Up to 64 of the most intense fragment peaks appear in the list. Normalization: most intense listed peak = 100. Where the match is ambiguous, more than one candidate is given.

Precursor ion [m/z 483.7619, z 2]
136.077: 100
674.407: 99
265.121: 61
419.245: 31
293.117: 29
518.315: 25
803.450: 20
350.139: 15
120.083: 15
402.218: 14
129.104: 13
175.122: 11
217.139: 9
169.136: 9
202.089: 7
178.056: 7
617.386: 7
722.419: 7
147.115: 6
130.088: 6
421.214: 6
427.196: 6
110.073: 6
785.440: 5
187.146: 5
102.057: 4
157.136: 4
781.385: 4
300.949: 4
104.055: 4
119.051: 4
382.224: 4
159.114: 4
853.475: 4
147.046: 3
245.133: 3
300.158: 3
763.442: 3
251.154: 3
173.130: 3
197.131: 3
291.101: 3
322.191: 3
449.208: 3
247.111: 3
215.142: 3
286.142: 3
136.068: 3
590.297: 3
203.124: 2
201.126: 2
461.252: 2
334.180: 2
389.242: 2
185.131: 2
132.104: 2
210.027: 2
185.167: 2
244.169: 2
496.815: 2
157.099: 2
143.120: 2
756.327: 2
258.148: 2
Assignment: YEGVVPFR (confidence 0.99)
Mods: none | Explained intensity: 76% | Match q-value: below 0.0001 | Neutral mass: 965.509 Da
What each peak is:
  175.122 y1
  322.191 y2
  419.245 y3
  518.315 y4
  617.386 y5
  674.407 y6
  803.450 y7
  293.117 b2
  350.139 b3
  449.208 b4
  402.218 y3-NH3
  785.440 y7-H2O
  265.121 a2
  421.214 a4
  129.104 internal-GV-CO
  157.099 internal-GV
  169.136 internal-VP-CO
  197.131 internal-VP
  245.133 internal-PF
  286.142 internal-EGV
  102.057 immonium E
  120.083 immonium F
  136.077 immonium Y

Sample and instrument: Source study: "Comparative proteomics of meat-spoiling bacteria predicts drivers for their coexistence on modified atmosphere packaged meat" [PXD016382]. Sample conditions: material: bacterial cells; medium: meat simulation medium; time: exponential growth phase. The digesting enzyme was trypsin. Fragmentation was carried out by HCD, with Q Exactive HF-X as the instrument.